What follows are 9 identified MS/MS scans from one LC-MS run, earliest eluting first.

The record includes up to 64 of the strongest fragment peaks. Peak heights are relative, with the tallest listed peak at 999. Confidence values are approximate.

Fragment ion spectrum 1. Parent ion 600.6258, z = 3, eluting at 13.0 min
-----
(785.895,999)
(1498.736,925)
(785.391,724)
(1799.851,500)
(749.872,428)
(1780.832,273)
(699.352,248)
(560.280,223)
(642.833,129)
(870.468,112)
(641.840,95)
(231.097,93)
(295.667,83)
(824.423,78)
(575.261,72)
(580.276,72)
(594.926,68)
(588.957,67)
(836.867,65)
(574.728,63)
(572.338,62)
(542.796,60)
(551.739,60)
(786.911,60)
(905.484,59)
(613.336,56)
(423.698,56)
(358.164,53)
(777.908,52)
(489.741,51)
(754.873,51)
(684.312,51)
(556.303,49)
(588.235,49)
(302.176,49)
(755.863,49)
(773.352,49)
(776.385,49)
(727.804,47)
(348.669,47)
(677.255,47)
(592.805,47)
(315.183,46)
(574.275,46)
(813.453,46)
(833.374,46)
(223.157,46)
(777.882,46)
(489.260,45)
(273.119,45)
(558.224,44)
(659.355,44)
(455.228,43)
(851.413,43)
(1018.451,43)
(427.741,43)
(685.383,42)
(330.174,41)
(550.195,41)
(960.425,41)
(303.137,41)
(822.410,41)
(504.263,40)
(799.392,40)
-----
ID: TEATDGYNAVQVGYRR (confidence 0.90)
Mods: none; Elemental formula: C76H118N24O27; Explained intensity: 48%; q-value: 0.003; Observed mass: 1798.856 Da
Fragment annotation: 231.097 -> b2, 641.840 -> y11²⁺, 699.352 -> y12²⁺, 749.872 -> y13²⁺, 776.385 -> y14-H2O²⁺, 785.391 -> y14²⁺, 785.895 -> y14²⁺ isotope, 1498.736 -> y13

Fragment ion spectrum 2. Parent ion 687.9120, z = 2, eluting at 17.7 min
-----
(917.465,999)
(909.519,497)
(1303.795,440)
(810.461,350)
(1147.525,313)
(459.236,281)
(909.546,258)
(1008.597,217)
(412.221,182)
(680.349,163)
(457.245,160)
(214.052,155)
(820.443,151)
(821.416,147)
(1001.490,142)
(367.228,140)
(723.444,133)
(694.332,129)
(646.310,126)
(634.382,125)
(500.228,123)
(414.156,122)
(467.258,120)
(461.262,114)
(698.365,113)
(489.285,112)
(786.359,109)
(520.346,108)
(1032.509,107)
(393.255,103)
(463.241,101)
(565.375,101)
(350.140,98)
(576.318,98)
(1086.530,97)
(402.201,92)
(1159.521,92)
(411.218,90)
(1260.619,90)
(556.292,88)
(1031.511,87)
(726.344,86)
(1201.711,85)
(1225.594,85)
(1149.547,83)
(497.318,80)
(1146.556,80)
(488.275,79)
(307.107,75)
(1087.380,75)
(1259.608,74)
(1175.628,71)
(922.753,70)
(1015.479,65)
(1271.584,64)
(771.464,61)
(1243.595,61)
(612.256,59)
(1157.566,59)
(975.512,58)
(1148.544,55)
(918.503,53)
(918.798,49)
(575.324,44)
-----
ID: APVVVVSHQAVLR (confidence 0.90)
Mods: none; Elemental formula: C62H107N19O16; Explained intensity: 22%; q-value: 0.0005; Observed mass: 1373.809 Da
Fragment annotation: 367.228 -> b4, 565.375 -> b6, 634.382 -> b7-H2O, 771.464 -> b8-H2O, 810.461 -> y7, 909.519 -> y8, 1008.597 -> y9, 1303.795 -> y12

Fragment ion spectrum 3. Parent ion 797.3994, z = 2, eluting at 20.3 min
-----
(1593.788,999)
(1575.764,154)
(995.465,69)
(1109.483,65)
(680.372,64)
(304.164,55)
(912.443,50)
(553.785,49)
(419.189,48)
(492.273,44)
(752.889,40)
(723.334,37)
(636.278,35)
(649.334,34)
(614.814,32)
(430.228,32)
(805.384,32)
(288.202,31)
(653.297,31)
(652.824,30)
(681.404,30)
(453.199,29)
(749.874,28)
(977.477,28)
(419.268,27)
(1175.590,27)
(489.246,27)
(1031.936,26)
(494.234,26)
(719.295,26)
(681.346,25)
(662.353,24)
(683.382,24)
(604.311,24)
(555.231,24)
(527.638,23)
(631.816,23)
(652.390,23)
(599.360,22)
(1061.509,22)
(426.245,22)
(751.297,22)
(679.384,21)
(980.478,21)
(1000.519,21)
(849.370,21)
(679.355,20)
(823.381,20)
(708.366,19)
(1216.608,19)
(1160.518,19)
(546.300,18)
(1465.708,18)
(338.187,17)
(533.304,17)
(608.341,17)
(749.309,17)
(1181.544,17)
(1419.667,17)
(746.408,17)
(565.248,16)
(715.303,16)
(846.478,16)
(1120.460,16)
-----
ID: KGVSINFVTNDDER (confidence 0.90)
Mods: none; Elemental formula: C67H108N20O25; Explained intensity: 45%; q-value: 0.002; Observed mass: 1592.784 Da
Fragment annotation: 304.164 -> y2, 419.189 -> y3, 599.360 -> b6, 746.408 -> b7, 749.309 -> y6, 1109.483 -> y9, 1175.590 -> b11, 1419.667 -> b13, 1465.708 -> y13, 1593.788 -> precursor

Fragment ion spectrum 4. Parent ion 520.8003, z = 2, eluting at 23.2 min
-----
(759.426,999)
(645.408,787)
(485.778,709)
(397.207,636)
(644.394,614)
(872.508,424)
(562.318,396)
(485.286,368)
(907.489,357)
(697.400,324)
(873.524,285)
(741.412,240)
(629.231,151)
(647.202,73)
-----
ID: APIDPSTLVK (confidence 0.90)
Mods: none; Elemental formula: C47H81N11O15; Explained intensity: 52%; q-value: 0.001; Observed mass: 1039.586 Da
Fragment annotation: 397.207 -> b4, 485.286 -> y9²⁺, 644.394 -> y6, 741.412 -> y7-H2O, 759.426 -> y7, 872.508 -> y8

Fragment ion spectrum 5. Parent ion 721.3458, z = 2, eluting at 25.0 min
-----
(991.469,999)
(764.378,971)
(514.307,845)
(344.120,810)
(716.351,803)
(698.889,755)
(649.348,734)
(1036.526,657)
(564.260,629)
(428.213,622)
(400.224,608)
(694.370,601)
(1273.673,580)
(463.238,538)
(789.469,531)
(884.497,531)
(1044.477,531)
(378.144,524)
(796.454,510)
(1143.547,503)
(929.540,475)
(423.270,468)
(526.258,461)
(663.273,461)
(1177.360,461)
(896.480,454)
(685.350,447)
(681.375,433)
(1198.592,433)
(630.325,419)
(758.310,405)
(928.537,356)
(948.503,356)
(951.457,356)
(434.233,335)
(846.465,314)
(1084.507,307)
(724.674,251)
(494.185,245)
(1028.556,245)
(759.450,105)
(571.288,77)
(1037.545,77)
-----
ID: NEYSLADPELYK (confidence 0.90)
Mods: none; Elemental formula: C65H96N14O23; Explained intensity: 13%; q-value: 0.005; Observed mass: 1440.677 Da
Fragment annotation: 494.185 -> b4, 649.348 -> y5, 764.378 -> y6, 948.503 -> y8, 1198.592 -> y10

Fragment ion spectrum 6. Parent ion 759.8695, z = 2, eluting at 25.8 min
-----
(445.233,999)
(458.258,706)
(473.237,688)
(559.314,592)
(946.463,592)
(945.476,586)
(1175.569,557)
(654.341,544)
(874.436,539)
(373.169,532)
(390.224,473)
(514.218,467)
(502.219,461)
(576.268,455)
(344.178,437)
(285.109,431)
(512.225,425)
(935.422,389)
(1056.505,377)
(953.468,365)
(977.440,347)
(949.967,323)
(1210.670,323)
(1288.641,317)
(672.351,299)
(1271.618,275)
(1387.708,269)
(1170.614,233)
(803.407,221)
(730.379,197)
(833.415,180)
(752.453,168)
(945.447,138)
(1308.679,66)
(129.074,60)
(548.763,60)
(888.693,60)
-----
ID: TEITEAAMELGPEK (confidence 0.99)
Mods: none; Elemental formula: C64H107N15O25S; Explained intensity: 41%; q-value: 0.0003; Observed mass: 1517.724 Da
Fragment annotation: 344.178 -> b3, 445.233 -> b4, 473.237 -> y9²⁺, 654.341 -> y6-H2O, 672.351 -> y6, 803.407 -> y7, 874.436 -> y8, 945.476 -> y9, 1056.505 -> y10-H2O, 1175.569 -> y11, 1271.618 -> y12-NH3, 1288.641 -> y12

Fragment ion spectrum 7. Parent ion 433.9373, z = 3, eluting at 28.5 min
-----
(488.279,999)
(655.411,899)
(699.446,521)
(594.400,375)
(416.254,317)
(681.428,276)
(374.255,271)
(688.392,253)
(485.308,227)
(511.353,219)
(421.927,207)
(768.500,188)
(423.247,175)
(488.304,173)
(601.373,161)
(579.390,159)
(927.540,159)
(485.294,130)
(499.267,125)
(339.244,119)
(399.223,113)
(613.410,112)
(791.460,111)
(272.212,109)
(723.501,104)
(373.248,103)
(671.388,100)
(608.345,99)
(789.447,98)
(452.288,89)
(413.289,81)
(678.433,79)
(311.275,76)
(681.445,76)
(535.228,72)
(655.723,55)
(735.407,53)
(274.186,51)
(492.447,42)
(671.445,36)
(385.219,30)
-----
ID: KLLGVTSLDVVR (confidence 0.99)
Mods: none; Elemental formula: C58H106N16O17; Explained intensity: 43%; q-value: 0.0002; Observed mass: 1298.790 Da
Fragment annotation: 274.186 -> y2, 373.248 -> y3, 488.279 -> y4, 511.353 -> b5, 594.400 -> b6-H2O, 601.373 -> y5, 671.445 -> a7, 681.428 -> b7-H2O, 688.392 -> y6, 699.446 -> b7, 789.447 -> y7, 927.540 -> b9

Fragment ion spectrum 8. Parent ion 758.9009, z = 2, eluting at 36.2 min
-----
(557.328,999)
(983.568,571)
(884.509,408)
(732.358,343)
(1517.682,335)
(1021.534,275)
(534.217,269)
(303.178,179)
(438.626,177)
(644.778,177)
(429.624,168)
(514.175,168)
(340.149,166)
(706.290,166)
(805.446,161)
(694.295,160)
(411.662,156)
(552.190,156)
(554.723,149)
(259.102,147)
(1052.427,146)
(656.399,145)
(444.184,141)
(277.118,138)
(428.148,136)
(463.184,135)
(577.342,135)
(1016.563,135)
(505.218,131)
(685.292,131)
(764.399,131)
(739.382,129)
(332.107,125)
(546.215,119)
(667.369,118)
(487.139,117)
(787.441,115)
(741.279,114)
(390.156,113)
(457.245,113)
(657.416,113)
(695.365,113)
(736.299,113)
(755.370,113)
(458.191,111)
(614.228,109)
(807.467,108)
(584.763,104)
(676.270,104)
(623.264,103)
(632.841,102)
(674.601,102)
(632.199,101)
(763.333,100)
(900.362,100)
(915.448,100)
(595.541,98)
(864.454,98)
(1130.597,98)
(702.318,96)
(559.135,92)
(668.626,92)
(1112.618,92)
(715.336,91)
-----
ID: GAEFEVVEVPLEAK (confidence 0.90)
Mods: none; Elemental formula: C69H109N15O23; Explained intensity: 27%; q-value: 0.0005; Observed mass: 1515.787 Da
Fragment annotation: 534.217 -> b5, 557.328 -> y5, 656.399 -> y6, 732.358 -> b7, 884.509 -> y8, 983.568 -> y9, 1112.618 -> y10

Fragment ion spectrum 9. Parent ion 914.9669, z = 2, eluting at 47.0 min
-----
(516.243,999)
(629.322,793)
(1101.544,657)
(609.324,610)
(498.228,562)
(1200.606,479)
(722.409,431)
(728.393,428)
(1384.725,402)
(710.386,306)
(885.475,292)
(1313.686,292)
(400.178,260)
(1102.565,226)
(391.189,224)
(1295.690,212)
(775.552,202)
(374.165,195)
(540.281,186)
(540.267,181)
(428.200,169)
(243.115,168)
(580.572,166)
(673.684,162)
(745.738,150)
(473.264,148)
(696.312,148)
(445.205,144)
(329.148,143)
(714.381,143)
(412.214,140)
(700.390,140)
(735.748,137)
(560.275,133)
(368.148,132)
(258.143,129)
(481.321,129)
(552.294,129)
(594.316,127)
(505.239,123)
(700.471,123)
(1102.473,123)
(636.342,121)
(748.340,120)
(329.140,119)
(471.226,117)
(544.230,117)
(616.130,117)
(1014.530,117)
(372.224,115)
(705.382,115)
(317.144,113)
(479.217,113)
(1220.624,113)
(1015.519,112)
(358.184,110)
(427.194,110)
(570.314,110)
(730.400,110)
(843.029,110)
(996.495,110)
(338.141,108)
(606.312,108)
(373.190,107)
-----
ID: ASASGAALVSEYIGYLEK (confidence 0.99)
Mods: none; Elemental formula: C82H129N19O28; Explained intensity: 57%; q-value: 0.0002; Observed mass: 1827.919 Da
Fragment annotation: 258.143 -> y2-H2O, 317.144 -> b4, 374.165 -> b5, 427.194 -> b6-H2O, 445.205 -> b6, 498.228 -> b7-H2O, 516.243 -> b7, 552.294 -> y4, 609.324 -> y5, 629.322 -> b8, 705.382 -> y6-NH3, 710.386 -> b9-H2O, 722.409 -> y6, 728.393 -> b9, 885.475 -> y7, 996.495 -> y8-H2O, 1014.530 -> y8, 1101.544 -> y9, 1200.606 -> y10, 1220.624 -> b13, 1295.690 -> y11-H2O, 1313.686 -> y11, 1384.725 -> y12

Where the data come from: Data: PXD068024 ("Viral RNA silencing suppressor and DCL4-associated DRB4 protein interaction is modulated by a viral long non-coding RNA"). The material is from Nicotiana benthamiana. Conditions of this sample: material: leaf; treatment: TurboID-EYFP-p14 (bait); extract: streptavidin enrichment of biotinylated proteins; dose: 200 µM biotin; time: 40 h post-infiltration plus 6 h biotin; method: timsTOF Pro 2, DDA. Cleaved with trypsin.